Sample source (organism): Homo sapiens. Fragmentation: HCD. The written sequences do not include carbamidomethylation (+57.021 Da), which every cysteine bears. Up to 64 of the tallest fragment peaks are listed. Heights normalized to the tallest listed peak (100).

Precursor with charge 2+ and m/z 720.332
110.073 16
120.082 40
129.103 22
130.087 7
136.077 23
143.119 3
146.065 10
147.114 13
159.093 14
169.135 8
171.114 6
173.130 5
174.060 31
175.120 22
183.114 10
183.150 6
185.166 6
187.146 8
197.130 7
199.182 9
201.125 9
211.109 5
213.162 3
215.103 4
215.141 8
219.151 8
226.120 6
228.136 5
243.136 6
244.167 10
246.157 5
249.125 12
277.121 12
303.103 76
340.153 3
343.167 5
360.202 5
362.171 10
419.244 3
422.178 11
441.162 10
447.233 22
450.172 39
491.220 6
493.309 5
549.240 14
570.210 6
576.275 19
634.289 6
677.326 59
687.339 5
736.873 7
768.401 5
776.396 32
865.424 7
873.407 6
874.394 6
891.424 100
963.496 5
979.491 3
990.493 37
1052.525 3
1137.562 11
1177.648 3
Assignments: 175.120 (y1), 246.157 (y2), 360.202 (y3), 447.233 (y4), 576.275 (y5), 677.326 (y6), 776.396 (y7), 891.424 (y8), 990.493 (y9), 1137.562 (y10), 174.060 (b1), 303.103 (b2), 450.172 (b3), 549.240 (b4), 873.407 (y8-H2O), 874.394 (y8-NH3), 146.065 (a1), 422.178 (a3), 173.130 (int. VT-CO), 183.114 (int. VT-H2O), 201.125 (int. VT), 215.103 (int. VD), 249.125 (int. EF-CO), 277.121 (int. EF), 362.171 (int. FVD), 491.220 (int. EFVD), 120.082 (imm. F)
First choice: [+42.0106]-MEFVDVTESNAR
Posterior probability: 0.99
Mods: acetylation on the N-terminus
Explained intensity: 69%
From protein: Glutamine amidotransferase-like class 1 domain-containing protein 1 (GATD1, Q8NB37)
Position in protein: 51-62
Taxon: Homo sapiens
Order not shown by the fragments: none